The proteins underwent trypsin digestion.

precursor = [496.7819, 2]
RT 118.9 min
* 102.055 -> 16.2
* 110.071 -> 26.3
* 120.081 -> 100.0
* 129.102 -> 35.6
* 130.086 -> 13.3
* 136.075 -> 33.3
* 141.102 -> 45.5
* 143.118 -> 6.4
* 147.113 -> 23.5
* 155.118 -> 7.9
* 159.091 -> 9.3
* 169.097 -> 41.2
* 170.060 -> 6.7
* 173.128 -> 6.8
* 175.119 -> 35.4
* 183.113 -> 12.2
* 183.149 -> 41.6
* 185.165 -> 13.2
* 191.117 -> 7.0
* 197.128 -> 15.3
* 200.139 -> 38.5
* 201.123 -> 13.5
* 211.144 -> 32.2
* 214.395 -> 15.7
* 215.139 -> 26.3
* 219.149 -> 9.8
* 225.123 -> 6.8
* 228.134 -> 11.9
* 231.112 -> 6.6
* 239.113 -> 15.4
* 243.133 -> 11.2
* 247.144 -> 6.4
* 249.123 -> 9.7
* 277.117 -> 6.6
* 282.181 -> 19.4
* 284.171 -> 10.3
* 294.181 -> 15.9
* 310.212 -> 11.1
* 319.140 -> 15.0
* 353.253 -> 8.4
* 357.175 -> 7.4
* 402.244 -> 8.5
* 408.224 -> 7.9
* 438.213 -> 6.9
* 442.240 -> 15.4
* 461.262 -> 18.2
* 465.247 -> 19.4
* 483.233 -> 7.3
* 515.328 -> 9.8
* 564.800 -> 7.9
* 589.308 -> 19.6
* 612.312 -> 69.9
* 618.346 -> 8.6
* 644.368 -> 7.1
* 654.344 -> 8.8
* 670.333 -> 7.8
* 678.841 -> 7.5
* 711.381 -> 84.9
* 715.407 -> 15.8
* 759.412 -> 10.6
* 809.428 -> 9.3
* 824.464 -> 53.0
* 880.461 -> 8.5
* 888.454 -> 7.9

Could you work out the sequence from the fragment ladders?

Precursor neutral mass is 991.549 Da (m/z 496.7819, charge state 2+).

y series, C-terminal end first, starting from the mass of water plus a proton (19.018):
y1 147.113: +128.095 = K
y2 294.181: +147.068 = F
y3 408.224: +114.043 = N
y4 465.247: +57.023 = G
y5 612.312: +147.065 = F
y6 711.381: +99.069 = V
y7 824.464: +113.083 = L/I
Delta mass, final y ion to intact peptide (MH+): 168.09 = a mass that would fit A + P

Reading the b ions from the N-terminus, with a proton (1.007) as the start:
b2 169.097: +168.090 = a mass that would fit A + P
b3 282.181: +113.084 = L/I

Result: {168.090}LVFGNFK, incomplete where a mass is shown. Leu and Ile weigh the same, so both are written L.

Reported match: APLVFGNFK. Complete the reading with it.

168.090 = AP (calculated 168.090)
Total: 991.549 Da calculated, 991.549 Da from the precursor.

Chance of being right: 0.99
Peak identities:
| m/z | ion |
|---|---|
| 120.081 | imm. F |
| 129.102 | y1-H2O |
| 130.086 | y1-NH3 |
| 141.102 | a2 |
| 147.113 | y1 |
| 169.097 | b2 |
| 183.149 | internal PL-CO |
| 211.144 | internal PL |
| 219.149 | internal VF-CO |
| 247.144 | internal VF |
| 282.181 | b3 |
| 294.181 | y2 |
| 310.212 | internal PLV |
| 319.140 | internal FGN |
| 408.224 | y3 |
| 461.262 | y8++ |
| 465.247 | y4 |
| 612.312 | y5 |
| 711.381 | y6 |
| 824.464 | y7 |